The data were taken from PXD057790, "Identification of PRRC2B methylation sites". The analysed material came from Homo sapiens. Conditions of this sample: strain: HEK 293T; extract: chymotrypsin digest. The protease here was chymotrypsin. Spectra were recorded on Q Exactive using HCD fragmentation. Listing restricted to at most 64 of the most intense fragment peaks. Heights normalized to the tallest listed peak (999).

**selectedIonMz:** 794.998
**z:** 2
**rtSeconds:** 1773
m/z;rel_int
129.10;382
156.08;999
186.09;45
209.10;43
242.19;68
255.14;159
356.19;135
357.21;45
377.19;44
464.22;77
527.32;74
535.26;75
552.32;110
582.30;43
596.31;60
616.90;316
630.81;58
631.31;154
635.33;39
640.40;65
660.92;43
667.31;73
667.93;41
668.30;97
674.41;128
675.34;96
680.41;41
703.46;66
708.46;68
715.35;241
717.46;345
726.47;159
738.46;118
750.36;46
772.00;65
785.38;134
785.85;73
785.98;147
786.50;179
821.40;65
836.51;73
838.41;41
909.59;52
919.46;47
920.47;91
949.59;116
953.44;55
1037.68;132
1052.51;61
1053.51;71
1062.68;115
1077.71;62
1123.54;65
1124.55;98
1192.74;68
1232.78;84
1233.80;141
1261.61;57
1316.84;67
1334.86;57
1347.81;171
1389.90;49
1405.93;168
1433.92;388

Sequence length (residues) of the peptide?
Residue count: 14.

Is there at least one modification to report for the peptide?
The answer is no.

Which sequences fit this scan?
1) IKDGLIIRKPVTVH (0.99)

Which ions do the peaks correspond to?
156.08 = y1; 242.19 = b2; 255.14 = y2; 356.19 = y3; 357.21 = b3; 527.32 = b5; 552.32 = y5; 616.90 = y11++; 640.40 = b6; 667.93 = b12++; 674.41 = y12++; 680.41 = y6; 708.46 = b13-H2O++; 717.46 = b13++; 738.46 = y13++; 836.51 = y7; 909.59 = b8; 949.59 = y8; 1037.68 = b9; 1062.68 = y9; 1232.78 = y11; 1233.80 = b11; 1316.84 = b12-H2O; 1334.86 = b12; 1347.81 = y12; 1405.93 = a13; 1433.92 = b13

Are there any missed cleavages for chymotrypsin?
Missed sites: 1, after L5.

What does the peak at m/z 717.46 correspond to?
Identity of m/z 717.46: b13++ - the first 13 residues (IKDGLIIRKPVTV), charge 2+.

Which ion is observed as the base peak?
m/z 156.08 is y1: the last residue (H), charge 1+.